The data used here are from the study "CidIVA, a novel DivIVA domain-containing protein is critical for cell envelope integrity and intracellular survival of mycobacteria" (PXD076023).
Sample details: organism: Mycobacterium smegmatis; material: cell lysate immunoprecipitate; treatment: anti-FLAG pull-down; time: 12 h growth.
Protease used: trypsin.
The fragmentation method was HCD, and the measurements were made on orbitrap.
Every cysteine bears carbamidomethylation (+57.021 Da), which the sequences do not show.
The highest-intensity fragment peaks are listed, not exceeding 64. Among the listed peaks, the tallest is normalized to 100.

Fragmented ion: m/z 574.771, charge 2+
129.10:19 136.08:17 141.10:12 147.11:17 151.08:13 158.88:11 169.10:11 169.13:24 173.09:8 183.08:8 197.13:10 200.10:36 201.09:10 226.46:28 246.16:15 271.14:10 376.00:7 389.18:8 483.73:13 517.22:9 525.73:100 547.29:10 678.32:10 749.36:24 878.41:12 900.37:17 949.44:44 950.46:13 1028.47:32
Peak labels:
y2 246.16
y5 547.29
y6 678.32
y7 749.36
y8 878.41
y9 949.44
b2 200.10
b3 271.14
b2-NH3 183.08
Likeliest peptide: AQAEAMVSDAR
How sure: secure, 99%
Modified residues: none | Formula: C45H77N15O18S | Calculated mass: 1147.5292 Da | Backbone bonds with an ion: 6 of 10 | Precursor neutral mass: 1147.527 Da | Order not fixed by the main ion series: A1-Q2, V7-D9, A10-R11